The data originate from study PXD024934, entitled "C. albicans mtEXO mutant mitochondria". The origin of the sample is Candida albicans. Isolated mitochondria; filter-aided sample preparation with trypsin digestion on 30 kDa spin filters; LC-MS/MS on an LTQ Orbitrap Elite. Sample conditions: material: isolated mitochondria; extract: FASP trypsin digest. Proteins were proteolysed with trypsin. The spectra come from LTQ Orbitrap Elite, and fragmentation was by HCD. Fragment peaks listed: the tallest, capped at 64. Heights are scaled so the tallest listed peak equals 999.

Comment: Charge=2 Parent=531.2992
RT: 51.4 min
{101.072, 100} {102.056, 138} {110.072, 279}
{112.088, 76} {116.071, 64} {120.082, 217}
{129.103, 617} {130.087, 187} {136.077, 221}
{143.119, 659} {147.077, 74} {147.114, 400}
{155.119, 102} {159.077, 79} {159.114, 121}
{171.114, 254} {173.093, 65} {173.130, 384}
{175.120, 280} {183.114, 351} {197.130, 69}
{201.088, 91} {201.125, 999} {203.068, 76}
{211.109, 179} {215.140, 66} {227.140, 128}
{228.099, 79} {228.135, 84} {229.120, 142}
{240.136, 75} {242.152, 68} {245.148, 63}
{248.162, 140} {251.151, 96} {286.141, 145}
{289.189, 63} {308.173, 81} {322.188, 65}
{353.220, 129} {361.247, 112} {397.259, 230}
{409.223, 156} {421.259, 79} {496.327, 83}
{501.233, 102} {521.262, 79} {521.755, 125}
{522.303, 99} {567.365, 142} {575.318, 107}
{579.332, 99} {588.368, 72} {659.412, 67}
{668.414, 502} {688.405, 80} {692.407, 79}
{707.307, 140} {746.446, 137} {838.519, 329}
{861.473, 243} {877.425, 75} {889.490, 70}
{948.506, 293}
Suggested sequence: LSDSANLLTK, 99%
Mods: none; Calculated mass: 1060.5764 Da; Precursor error: +7.0 ppm; Explained intensity: 36%; Backbone bonds with an ion: 7 of 9; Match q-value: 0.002; Protein match: Proline dehydrogenase (PUT1, A0A1D8PNH4); Species: Candida albicans; Measured neutral mass: 1060.584 Da; Cleavage: one end was not made by the enzyme; Stretches of unproven order: A5-L7
Annotation:
m/z 147.114: y1
m/z 248.162: y2
m/z 361.247: y3
m/z 659.412: y6
m/z 746.446: y7
m/z 861.473: y8
m/z 948.506: y9
m/z 201.125: b2
m/z 129.103: y1-H2O
m/z 130.087: y1-NH3
m/z 183.114: b2-H2O
m/z 173.130: a2